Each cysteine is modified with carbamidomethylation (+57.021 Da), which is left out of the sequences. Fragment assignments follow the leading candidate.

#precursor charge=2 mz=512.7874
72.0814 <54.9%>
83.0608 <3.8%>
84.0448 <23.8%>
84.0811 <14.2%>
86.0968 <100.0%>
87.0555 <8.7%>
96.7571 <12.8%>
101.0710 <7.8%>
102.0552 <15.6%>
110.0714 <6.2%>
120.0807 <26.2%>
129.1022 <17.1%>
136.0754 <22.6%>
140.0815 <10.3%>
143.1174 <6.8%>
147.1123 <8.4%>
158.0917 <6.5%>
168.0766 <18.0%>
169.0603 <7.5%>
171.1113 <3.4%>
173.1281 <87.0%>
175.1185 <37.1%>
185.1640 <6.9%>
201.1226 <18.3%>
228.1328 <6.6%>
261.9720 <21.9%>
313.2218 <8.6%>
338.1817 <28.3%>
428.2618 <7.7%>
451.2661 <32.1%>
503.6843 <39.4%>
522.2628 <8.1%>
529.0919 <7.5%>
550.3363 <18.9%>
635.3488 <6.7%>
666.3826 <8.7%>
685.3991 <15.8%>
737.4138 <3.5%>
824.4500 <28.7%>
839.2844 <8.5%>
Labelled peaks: 84.0448 is E-H2O immonium; 84.0811 is K-NH3 immonium; 86.0968 is L/I immonium; 102.0552 is E immonium; 129.1022 is y1-H2O; 136.0754 is Y immonium; 147.1123 is y1; 173.1281 is a2; 201.1226 is b2; 737.4138 is y6; 824.4500 is y7
Matches:
1. SLSGYLEKK, probability 0.30
2. SISAFTGTLK, probability 0.25
The evidence is split between these peptides.
Observed mass: 1023.560 Da

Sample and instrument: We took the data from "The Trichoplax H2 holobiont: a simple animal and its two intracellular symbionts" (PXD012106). The sample analysed here came from Trichoplax sp. H2. Sample conditions: material: whole animals. Protease for the digest: trypsin. Spectra were recorded on Q Exactive using HCD fragmentation.